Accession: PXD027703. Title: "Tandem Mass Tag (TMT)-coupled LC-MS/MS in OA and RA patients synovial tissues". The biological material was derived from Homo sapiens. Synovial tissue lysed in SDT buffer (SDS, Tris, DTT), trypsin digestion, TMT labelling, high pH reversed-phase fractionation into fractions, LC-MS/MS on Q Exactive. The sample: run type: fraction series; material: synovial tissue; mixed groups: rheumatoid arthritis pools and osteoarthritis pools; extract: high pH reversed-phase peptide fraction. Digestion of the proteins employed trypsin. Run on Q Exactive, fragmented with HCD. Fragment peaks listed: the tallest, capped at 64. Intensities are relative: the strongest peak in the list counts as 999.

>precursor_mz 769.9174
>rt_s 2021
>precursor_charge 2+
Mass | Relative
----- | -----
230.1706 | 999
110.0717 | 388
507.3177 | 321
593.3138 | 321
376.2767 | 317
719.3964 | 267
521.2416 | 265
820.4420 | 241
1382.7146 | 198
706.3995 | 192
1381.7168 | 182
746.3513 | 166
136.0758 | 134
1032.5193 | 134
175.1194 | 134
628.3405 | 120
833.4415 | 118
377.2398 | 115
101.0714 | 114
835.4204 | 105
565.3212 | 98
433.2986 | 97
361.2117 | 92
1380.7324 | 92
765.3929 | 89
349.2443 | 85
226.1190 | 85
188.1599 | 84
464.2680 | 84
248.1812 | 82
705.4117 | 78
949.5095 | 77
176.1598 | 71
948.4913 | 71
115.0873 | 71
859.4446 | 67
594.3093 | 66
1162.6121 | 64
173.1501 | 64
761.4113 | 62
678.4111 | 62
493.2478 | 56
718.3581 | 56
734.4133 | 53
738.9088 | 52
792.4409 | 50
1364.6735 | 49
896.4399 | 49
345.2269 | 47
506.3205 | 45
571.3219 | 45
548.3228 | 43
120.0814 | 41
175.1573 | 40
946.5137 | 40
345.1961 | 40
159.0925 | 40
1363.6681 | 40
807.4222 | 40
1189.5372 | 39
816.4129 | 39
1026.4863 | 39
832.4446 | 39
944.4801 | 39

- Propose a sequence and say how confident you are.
  [TMT6plex]-FSEINPDMK[TMT6plex], firm, 99%

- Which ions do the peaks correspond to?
  120.08 F immonium, 230.17 intact tag, 349.24 a1, 376.28 y1, 377.24 b1, 464.27 b2, 507.32 y2, 565.32 a3, 593.31 b3, 706.40 b4, 719.40 y4, 761.41 prec-17^2+, 816.41 y5-17, 820.44 b5, 833.44 y5, 1032.52 b7

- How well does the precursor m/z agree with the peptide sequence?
  Error in ppm: -0.9 (calculated m/z 769.9181).